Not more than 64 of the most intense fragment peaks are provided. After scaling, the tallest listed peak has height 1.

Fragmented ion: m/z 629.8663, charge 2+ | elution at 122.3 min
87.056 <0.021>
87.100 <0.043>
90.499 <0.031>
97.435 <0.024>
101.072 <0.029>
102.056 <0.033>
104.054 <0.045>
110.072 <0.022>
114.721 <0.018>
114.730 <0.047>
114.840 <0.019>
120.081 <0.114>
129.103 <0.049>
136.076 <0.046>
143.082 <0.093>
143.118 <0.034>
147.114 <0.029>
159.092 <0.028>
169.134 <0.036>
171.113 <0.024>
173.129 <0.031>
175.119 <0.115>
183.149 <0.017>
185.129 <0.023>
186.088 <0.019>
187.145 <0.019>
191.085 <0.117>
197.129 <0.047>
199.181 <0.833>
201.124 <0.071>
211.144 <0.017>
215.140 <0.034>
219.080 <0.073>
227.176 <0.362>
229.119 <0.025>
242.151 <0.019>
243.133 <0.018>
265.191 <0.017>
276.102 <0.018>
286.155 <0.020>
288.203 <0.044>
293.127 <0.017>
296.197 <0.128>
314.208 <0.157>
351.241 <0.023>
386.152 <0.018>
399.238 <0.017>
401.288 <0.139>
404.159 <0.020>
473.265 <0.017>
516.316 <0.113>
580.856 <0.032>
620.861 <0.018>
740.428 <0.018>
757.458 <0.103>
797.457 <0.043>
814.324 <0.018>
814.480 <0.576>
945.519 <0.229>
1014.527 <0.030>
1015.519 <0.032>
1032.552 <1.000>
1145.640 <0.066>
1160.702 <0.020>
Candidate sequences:
- LLSMGQLDLLR, high, 99%
Chemical formula: C55H99N15O16S | Calculated mass: 1257.7115 Da | Share of listed intensity explained: 80% | Backbone bonds with an ion: 9 of 10 | Source protein: DNA-directed RNA polymerase III subunit RPC6 (Polr3f, Q921X6) | Residues: 57-67 | Residues the ladder does not order: Q6-L7
Labelled peaks: 101.072 (imm Q); 104.054 (imm M); 173.129 (LS-CO internal); 175.119 (y1); 186.088 (GQ internal); 191.085 (SM-CO internal); 199.181 (a2); 201.124 (LS internal); 219.080 (SM internal); 227.176 (b2); 229.119 (LD internal); 242.151 (QL internal); 276.102 (SMG internal); 288.203 (y2); 296.197 (b3-H2O); 314.208 (b3); 401.288 (y3); 404.159 (SMGQ internal); 473.265 (y8++); 516.316 (y4); 620.861 (precursor-H2O++); 740.428 (y6-NH3); 757.458 (y6); 797.457 (y7-NH3); 814.480 (y7); 945.519 (y8); 1015.519 (y9-NH3); 1032.552 (y9); 1145.640 (y10)

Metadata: The sample was obtained from Mus musculus. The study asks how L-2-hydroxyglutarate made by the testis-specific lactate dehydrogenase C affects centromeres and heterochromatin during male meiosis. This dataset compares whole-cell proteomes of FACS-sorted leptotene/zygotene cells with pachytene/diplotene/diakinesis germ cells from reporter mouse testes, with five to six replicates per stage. Protease used: trypsin. Fragmentation by HCD; spectra measured on Q Exactive Plus.